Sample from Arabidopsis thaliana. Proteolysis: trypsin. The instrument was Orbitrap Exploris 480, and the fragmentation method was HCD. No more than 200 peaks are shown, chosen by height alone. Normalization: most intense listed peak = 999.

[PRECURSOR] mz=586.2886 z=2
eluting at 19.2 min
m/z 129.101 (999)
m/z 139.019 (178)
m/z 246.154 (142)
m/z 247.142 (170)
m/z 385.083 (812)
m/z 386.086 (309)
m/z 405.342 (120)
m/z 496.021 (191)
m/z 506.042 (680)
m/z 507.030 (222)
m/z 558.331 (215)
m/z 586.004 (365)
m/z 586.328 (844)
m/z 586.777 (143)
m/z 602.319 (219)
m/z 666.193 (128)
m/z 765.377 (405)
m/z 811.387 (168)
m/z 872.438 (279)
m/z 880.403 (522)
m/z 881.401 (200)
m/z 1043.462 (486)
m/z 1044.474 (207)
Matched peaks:
y2 +AR 246.154
y6 602.319
y7 +Y 765.377
y8 +D 880.403
y9 +Y 1043.462
y8 isotope 881.401
y9 isotope 1044.474
Rank 1: KYDYAVGEAR - 99%
Modifications: none
Mass error: -3.7 ppm
Explained intensity: 27%
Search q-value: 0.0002